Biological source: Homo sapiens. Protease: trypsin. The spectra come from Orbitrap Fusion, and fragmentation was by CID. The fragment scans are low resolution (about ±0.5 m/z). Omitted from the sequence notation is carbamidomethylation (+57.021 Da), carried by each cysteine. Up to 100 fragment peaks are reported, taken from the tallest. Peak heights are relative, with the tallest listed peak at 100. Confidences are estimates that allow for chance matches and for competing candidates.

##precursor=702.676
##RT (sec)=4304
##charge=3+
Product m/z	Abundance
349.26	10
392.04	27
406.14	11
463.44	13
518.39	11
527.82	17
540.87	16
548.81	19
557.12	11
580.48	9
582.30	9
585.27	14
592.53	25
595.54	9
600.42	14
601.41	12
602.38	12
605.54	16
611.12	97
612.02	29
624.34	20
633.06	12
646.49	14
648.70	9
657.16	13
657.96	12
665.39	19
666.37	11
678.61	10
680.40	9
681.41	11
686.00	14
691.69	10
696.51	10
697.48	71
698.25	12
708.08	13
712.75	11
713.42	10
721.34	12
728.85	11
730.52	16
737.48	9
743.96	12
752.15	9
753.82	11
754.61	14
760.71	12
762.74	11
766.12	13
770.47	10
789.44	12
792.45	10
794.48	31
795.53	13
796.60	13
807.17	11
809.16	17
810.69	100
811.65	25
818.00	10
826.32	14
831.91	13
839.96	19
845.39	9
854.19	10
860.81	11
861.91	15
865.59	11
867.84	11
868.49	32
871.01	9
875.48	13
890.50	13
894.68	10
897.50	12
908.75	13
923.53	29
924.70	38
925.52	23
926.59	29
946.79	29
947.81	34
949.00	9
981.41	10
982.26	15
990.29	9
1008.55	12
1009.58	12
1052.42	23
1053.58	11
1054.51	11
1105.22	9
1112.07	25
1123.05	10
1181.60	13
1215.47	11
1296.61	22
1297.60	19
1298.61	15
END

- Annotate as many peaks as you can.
  518.39	y4
665.39	y5
794.48	y6
923.53	y7
1181.60	y9
1296.61	y10
753.82	y12^2
600.42	b5
697.48	b6
349.26	b6^2
463.44	b8^2
527.82	b9^2
592.53	b10^2
657.16	b11^2
680.40	b6-NH3
666.37	y5+i
795.53	y6+i
1297.60	y10+i

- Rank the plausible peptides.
  KKIDDPIDEEEEFEELK (very strong)